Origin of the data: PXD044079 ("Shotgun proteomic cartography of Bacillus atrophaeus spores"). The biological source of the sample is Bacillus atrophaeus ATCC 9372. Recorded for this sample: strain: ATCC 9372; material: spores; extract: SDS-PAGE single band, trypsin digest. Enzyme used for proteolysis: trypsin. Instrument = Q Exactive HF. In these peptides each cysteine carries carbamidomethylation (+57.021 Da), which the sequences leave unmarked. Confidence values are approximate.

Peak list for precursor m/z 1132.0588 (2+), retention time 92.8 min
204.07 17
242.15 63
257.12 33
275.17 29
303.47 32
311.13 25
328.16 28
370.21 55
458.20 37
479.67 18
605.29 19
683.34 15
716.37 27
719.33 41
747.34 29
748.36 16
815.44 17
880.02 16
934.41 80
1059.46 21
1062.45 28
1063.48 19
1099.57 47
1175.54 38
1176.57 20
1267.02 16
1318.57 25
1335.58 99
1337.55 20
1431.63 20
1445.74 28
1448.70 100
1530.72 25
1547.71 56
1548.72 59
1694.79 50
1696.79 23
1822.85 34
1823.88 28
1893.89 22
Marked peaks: y2 (275.17); y5 (605.29); y6 (719.33); y8 (934.41); y10 (1175.54); y11 (1335.58); y12 (1448.70); y13 (1547.71); y14 (1694.79); y16 (1822.85); y17 (1893.89); b2 (242.15); b3 (370.21); b7 (716.37); b8 (815.44); y11-NH3 (1318.57); y12-NH3 (1431.63); y13-NH3 (1530.72); internal QQ (257.12); internal QQA (328.16); internal QSQN (458.20); y13 isotope (1548.72)
Possible identities:
- IQQAGAFVICLQSQNTNDQK (firm)
Modifications: only the fixed ones; Chemical formula: C95H155N29O33S; Calculated monoisotopic mass: 2262.1063 Da; Error: -1.4 ppm; Backbone bonds with an ion: 12 of 19; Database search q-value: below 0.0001; Order not shown by the fragments: I1-Q2, G5-A6, L11-Q12, S13-Q14, T16-D18, Q19-K20